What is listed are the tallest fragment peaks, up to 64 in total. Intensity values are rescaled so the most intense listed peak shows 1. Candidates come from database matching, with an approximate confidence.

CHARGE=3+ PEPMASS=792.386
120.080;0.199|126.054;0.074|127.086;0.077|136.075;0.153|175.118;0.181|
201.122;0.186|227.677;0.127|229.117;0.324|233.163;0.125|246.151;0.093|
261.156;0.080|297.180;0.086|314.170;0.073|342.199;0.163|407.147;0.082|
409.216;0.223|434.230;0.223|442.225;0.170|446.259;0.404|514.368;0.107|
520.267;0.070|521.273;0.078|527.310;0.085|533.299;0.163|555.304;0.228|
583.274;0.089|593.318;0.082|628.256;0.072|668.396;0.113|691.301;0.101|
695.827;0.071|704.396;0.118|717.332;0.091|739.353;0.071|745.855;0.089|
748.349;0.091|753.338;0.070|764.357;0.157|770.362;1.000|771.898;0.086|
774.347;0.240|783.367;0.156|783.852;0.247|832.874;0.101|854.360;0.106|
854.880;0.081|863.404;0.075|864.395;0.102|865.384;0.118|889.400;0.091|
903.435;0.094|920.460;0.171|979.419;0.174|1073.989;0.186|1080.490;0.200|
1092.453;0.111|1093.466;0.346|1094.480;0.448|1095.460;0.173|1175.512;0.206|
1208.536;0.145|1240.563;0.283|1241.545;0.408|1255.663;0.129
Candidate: GALEALLC[+57.0215]GGPQGAC[+57.0215]SEK[+43.0058]VSATR
Chance of being right: 40%
Other candidates: none
Neutral mass: 2374.136 Da
Peak annotations:
175.118 → y1+ +R
434.230 → y4+ +SAT
533.299 → y5+ +V
704.396 → y6+ +K[+43.0058]
920.460 → y8+ +SE
1080.490 → y9+ +C[+57.0215]
1208.536 → y11+ +GA
717.332 → y13++ +PQ
745.855 → y14++ +G
774.347 → y15++ +G
854.360 → y16++ +C[+57.0215]
442.225 → b5+
555.304 → b6+ +L
668.396 → b7+ +L
903.435 → y8-NH3+
527.310 → a6+

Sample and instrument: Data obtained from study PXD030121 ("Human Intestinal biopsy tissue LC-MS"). Derived from Homo sapiens. Biopsy ground in liquid nitrogen, TCA/acetone precipitation, urea solubilisation, reduction/alkylation, trypsin digestion; EASY-nLC 1200 nanoflow LC, Orbitrap Exploris 480, label-free. Conditions of this sample: material: colon biopsy tissue; clinical group: severe ulcerative colitis; treatment: none (no infliximab history). Proteolysis was carried out with trypsin. Instrument and fragmentation method: Orbitrap Exploris 480, HCD.